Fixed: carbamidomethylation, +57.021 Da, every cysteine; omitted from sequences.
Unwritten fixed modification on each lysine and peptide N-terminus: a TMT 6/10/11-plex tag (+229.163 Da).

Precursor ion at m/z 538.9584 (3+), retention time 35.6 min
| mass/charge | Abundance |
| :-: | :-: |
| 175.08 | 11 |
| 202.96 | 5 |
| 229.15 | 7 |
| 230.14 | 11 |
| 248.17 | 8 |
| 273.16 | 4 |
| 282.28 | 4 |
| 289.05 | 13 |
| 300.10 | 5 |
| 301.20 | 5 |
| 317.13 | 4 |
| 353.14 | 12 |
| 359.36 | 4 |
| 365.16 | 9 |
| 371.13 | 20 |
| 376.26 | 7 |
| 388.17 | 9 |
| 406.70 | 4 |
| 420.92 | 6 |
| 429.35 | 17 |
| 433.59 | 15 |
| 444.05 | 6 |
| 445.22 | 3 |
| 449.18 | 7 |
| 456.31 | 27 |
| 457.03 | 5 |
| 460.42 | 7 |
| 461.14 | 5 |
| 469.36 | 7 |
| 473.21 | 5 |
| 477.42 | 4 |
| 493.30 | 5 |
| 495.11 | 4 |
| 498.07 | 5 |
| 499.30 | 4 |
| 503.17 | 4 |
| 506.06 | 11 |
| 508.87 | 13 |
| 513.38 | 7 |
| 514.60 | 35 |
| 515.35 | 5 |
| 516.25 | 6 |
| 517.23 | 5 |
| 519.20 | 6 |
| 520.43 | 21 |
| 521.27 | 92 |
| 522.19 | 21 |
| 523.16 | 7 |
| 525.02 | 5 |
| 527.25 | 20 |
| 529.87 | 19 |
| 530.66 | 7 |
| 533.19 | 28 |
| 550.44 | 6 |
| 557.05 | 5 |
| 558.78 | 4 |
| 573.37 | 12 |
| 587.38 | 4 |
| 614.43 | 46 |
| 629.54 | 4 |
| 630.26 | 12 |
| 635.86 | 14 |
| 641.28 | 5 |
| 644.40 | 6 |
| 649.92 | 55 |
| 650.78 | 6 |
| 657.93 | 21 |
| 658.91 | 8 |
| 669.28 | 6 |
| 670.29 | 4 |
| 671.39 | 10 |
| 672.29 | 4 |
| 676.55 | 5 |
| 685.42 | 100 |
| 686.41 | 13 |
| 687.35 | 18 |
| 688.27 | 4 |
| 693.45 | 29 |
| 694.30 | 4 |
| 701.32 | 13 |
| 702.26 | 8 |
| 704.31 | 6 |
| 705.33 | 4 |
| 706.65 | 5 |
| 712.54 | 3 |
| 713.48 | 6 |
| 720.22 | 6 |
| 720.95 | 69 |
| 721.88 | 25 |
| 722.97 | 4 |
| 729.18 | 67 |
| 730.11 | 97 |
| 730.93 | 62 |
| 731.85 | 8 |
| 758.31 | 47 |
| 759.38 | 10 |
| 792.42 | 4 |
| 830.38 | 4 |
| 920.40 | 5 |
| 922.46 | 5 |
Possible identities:
- AGSQGGR[+14.0157]GGGAQAAAR - 0.90
Mods: methylation on R7; Chemical formula: C61[13C]4H112N25[15N]O22; Calculated monoisotopic mass: 1613.8549 Da; Precursor neutral mass: 1613.853 Da; Stretches of unproven order: G2-Q4
Peak assignments: 175.08 = y1, 317.13 = y3, 388.17 = y4, 516.25 = y5, 587.38 = y6, 644.40 = y7, 701.32 = y8, 758.31 = y9, 657.93 = y15(2+), 573.37 = b4, 630.26 = b5, 687.35 = b6, 429.35 = b7(2+), 514.60 = b10(2+), 614.43 = b12(2+), 649.92 = b13(2+), 685.42 = b14(2+), 720.95 = b15(2+), 273.16 = a1, 371.13 = y4-NH3 or y9-NH3(2+), 533.19 = parent-H2O(3+), 688.27 = b6 iso1, 702.26 = y8 iso1, 759.38 = y9 iso1

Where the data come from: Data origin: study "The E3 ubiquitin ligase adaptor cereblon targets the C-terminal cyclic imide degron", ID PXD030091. Organisms in this study: Homo sapiens and Bos taurus. The study maps C-terminal cyclic imide post-translational modifications in proteins and tests whether the E3 ligase adaptor cereblon recognises them as degrons. Proteomes of tissues (red blood cells, bovine lens) and human cell lines were profiled by TMT-labelled quantitative proteomics to see how cereblon regulates these modifications globally. The proteins underwent trypsin digestion. Precursors were fragmented using CID; instrument: Orbitrap Fusion Lumos. Expect fragment mass errors of up to 0.5 m/z.